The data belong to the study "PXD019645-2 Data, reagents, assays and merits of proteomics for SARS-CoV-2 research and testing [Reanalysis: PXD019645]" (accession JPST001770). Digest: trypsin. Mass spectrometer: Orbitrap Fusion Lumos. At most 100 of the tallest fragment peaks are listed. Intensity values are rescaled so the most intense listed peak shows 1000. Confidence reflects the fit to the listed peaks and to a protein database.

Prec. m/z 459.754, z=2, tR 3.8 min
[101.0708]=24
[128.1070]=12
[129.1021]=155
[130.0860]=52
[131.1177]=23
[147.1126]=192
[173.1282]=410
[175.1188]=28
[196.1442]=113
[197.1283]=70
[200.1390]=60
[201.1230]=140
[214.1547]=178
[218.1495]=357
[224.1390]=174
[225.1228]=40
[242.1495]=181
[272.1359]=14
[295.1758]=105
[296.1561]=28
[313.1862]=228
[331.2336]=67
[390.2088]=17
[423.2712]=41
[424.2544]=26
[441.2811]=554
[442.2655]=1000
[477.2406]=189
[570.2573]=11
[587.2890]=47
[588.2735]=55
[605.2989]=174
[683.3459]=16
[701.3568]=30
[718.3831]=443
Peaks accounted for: 101.0708 (immonium Q); 173.1282 (a2+); 175.1188 (y1+); 201.1230 (b2+); 214.1547 (int(LQ-CO)); 242.1495 (int(LQ)); 272.1359 (y2-NH3+); 390.2088 (y3+); 424.2544 (b4-H2O+); 442.2655 (b4+); 477.2406 (y4+); 587.2890 (y5-H2O+); 588.2735 (y5-NH3+); 605.2989 (y5+); 701.3568 (y6-NH3+); 718.3831 (y6+)
Proposed peptides: {"TVLQSTNR": "fairly high", "SLLQSSQR": "very low"}
Another sequence also explains some of the peaks.
Mods: none; Elemental formula: C37H67N13O14; Intensity explained: 56%; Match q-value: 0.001; Observed mass: 917.493 Da